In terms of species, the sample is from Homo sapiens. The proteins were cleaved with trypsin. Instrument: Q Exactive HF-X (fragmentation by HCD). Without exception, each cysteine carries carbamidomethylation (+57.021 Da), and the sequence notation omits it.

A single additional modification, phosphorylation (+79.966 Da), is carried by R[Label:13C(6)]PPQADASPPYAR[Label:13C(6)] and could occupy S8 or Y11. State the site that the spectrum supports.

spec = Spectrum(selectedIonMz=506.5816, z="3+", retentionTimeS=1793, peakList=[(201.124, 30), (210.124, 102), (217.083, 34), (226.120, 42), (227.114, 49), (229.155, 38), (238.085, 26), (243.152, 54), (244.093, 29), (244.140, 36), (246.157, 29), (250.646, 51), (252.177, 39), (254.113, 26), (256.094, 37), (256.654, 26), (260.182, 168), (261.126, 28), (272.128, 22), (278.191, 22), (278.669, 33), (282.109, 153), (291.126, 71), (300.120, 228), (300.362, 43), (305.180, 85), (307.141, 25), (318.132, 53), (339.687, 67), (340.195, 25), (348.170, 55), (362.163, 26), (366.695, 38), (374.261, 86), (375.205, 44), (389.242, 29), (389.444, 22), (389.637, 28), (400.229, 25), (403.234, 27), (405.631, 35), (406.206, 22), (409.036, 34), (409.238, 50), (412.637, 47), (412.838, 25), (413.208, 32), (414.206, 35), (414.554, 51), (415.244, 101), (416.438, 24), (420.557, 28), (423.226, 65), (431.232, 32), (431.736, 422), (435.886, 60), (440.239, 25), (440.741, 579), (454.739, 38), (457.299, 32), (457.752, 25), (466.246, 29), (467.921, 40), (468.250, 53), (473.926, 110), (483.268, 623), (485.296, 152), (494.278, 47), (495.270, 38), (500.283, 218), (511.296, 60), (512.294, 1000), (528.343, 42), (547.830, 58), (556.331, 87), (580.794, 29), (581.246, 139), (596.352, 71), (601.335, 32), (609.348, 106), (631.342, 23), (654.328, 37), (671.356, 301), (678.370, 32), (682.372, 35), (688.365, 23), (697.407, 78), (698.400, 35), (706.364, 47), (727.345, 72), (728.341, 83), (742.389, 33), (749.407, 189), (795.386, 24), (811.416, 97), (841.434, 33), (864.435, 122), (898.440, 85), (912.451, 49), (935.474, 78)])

With the modification at S8, the peptide reads R[Label:13C(6)]PPQADAS[Phospho]PPYAR[Label:13C(6)]. Putting the modification on S8 matches y(3) at 415.244, y(4) at 512.294 and y(5) at 609.348; putting it on Y11 does not.

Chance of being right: 99%
Ion assignments:
243.152  b(4)(2+)
252.177  y(2)
256.654  y(4)(2+)
260.182  b(2)
278.669  b(5)(2+)
305.180  y(5)(2+)
339.687  y(6)-H3PO4(2+)
375.205  y(7)-H3PO4(2+)
406.206  b(8)-H3PO4(2+)
415.244  y(3)
454.739  b(9)-H3PO4(2+)
457.299  a(4)
473.926  precursor-H3PO4(3+)
485.296  b(4)
495.270  y(4)-NH3
512.294  y(4)
556.331  b(5)
580.794  y(11)-H3PO4(2+)
581.246  y(10)(2+)
609.348  y(5)
654.328  b(6)-NH3
671.356  b(6)
678.370  y(6)-H3PO4
742.389  b(7)
749.407  y(7)-H3PO4
811.416  b(8)-H3PO4
864.435  y(8)-H3PO4
935.474  y(9)-H3PO4